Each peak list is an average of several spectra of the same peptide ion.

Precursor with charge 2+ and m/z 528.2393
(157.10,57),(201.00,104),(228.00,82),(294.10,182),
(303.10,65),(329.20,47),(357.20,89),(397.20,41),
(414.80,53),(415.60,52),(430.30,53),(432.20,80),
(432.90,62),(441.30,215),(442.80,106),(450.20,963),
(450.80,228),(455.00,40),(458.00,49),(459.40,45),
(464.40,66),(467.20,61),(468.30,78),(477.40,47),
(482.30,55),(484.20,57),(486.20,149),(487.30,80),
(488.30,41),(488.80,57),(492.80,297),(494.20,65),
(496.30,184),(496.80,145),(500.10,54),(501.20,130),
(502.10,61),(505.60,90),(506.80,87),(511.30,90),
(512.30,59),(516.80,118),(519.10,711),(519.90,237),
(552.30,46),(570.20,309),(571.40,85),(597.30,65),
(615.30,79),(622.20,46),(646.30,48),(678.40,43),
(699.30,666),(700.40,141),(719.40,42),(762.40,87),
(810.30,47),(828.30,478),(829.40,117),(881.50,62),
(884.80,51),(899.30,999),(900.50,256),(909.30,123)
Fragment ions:
ion	m/z
y2	294.10
y4	570.20
y5	699.30
y6	828.30
y6(2+)	414.80
y7	899.30
y7(2+)	450.20
b2	157.10
b3	228.00
b4	357.20
b5	486.20
b6	615.30
b7	762.40
b8	909.30
y4-H2O	552.30
y6-H2O	810.30
b5-H2O	468.30
b6-H2O	597.30
y3 or y7-H2O(2+)	441.30
precursor-H2O(2+)	519.10
y5+i	700.40
y6+i	829.40
ID: GVAEEEM[Oxidation]FK
P(correct): 99%
Mods: oxidation on M7
Calculated mass: 1054.4641 Da
Intensity explained: 61%
Protein match: Ribosome biogenesis protein nsa2 (nsa2, Q9UU79)
Species: Schizosaccharomyces pombe
Order taken from the database: G1-V2

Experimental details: The sample was taken from Schizosaccharomyces pombe. Fragmentation was done with CID. Fragment m/z values are accurate only to about 0.5.